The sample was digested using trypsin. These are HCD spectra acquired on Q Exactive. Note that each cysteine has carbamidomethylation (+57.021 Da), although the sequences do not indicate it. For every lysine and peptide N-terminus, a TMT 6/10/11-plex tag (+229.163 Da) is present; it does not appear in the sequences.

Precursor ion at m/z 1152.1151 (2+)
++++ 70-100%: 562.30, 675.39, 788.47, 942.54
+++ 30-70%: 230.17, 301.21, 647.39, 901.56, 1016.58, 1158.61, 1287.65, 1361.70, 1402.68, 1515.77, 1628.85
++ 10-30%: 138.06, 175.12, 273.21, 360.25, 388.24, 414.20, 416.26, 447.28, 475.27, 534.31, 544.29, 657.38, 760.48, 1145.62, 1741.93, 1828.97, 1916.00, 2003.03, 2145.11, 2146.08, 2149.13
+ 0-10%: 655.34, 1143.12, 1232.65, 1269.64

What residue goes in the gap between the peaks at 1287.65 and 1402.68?
Observed 115.03, residue mass 115.03, matched to aspartate (D).

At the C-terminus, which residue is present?
Arginine, i.e. R.

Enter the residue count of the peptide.
Residues: 19.

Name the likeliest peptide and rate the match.
ASSSILIDESEPTTNIQIR
Certainty: confident, 99%

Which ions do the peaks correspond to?
175.12 y(1)
230.17 cleaved tag
273.21 a(1)
301.21 b(1)
360.25 a(2)
388.24 b(2)
414.20 int(PTTN)
416.26 y(3)
447.28 a(3)
475.27 b(3)
534.31 a(4)
544.29 b(4)-H2O
562.30 b(4)
647.39 a(5)
655.34 int(PTTNIQ)
657.38 b(5)-H2O
675.39 b(5)
760.48 a(6)
788.47 b(6)
901.56 b(7)
942.54 y(8)
1016.58 b(8)
1143.12 parent-H2O²⁺
1145.62 b(9)
1158.61 y(10)
1232.65 b(10)
1269.64 y(11)-H2O
1287.65 y(11)
1361.70 b(11)
1402.68 y(12)
1515.77 y(13)
1628.85 y(14)
1741.93 y(15)
1828.97 y(16)
1916.00 y(17)
2003.03 y(18)